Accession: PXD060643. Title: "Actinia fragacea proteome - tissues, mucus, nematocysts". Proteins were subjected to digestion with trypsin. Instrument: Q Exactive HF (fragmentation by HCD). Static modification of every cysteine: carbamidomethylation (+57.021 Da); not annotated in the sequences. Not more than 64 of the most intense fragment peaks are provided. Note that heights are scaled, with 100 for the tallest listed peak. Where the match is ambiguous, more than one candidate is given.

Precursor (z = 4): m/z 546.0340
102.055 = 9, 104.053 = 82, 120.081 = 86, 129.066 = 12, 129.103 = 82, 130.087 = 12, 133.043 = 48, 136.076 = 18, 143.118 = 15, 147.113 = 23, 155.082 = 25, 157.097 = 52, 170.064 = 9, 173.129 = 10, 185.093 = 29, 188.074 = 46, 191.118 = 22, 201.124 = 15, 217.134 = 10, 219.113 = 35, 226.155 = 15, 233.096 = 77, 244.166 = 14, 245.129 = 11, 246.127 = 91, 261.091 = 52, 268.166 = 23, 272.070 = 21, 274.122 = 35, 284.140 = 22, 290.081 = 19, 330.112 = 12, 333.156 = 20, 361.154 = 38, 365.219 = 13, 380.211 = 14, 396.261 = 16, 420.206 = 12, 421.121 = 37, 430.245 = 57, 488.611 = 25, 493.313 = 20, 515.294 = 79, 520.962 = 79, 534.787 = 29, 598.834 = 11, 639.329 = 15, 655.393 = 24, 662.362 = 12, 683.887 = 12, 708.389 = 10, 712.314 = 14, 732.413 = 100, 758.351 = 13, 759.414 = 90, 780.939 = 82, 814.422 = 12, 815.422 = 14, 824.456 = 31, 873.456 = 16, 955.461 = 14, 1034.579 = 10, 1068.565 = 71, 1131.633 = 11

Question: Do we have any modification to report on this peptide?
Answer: Nope.

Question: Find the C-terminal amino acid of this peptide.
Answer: It is lysine (K).

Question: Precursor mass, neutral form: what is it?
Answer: Evaluating 4 × (m/z − 1.00728) gives 2180.107 Da.

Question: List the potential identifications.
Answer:
1. MECLSPPGIKPGVCPKPWK (0.98)

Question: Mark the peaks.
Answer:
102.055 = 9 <immonium E>, 104.053 = 82 <immonium M>, 120.081 = 86 <n/a>, 129.066 = 12 <n/a>, 129.103 = 82 <y1-H2O>, 130.087 = 12 <y1-NH3>, 133.043 = 48 <immonium C(cam)>, 136.076 = 18 <n/a>, 143.118 = 15 <n/a>, 147.113 = 23 <y1>, 155.082 = 25 <int PG>, 157.097 = 52 <int GV>, 170.064 = 9 <n/a>, 173.129 = 10 <int LS-CO>, 185.093 = 29 <int SP>, 188.074 = 46 <n/a>, 191.118 = 22 <n/a>, 201.124 = 15 <int LS>, 217.134 = 10 <n/a>, 219.113 = 35 <n/a>, 226.155 = 15 <int KP>, 233.096 = 77 <a2>, 244.166 = 14 <n/a>, 245.129 = 11 <n/a>, 246.127 = 91 <int CL-CO>, 261.091 = 52 <b2>, 268.166 = 23 <int PGI>, 272.070 = 21 <int EC-H2O>, 274.122 = 35 <int CL>, 284.140 = 22 <int PW>, 290.081 = 19 <int EC>, 330.112 = 12 <n/a>, 333.156 = 20 <n/a>, 361.154 = 38 <int CLS>, 365.219 = 13 <int PPGI>, 380.211 = 14 <n/a>, 396.261 = 16 <int PGIK>, 420.206 = 12 <n/a>, 421.121 = 37 <b3>, 430.245 = 57 <y3>, 488.611 = 25 <y13+++>, 493.313 = 20 <int PPGIK>, 515.294 = 79 <n/a>, 520.962 = 79 <y14+++>, 534.787 = 29 <y9++>, 598.834 = 11 <y10++>, 639.329 = 15 <int PGVCPK>, 655.393 = 24 <y5>, 662.362 = 12 <n/a>, 683.887 = 12 <y12++>, 708.389 = 10 <n/a>, 712.314 = 14 <n/a>, 732.413 = 100 <y13++>, 758.351 = 13 <n/a>, 759.414 = 90 <n/a>, 780.939 = 82 <y14++>, 814.422 = 12 <n/a>, 815.422 = 14 <y6>, 824.456 = 31 <y15++>, 873.456 = 16 <n/a>, 955.461 = 14 <n/a>, 1034.579 = 10 <n/a>, 1068.565 = 71 <y9>, 1131.633 = 11 <n/a>

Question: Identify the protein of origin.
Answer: Neurogenic locus notch homolog protein 1-like isoform X1 (LOC116305499, A0A6P8IW82, Actinia tenebrosa), residues 702 to 720.